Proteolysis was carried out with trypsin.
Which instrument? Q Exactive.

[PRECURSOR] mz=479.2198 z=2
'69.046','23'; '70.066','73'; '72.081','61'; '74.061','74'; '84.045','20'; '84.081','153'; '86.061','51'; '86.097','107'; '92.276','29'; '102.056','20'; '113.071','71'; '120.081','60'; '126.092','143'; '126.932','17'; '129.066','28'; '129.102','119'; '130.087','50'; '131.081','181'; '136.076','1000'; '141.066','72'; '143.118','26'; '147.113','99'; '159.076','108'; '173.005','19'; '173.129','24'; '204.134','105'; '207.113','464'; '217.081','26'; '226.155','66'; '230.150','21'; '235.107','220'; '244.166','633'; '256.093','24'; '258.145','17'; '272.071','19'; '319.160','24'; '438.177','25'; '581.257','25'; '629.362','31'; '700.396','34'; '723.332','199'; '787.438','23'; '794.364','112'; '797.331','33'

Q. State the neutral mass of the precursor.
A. Subtract 1.00728 from the m/z and multiply the result by 2: 956.425 Da.

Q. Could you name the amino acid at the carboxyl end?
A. K (lysine).

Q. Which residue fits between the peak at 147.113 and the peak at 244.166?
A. Gap: 97.053 | Match: proline (P) | Residue mass: 97.053

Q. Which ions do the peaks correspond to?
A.
mz,ion
147.11,y1
244.17,y2
723.33,y7
794.36,y8
235.11,b2
129.10,y1-H2O
130.09,y1-NH3
226.16,y2-H2O
207.11,a2
129.07,int. AG
70.07,immonium P
84.08,immonium K-NH3
136.08,immonium Y

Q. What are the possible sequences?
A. YAGGYSDPK (prob. 95%)

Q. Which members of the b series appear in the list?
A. b2.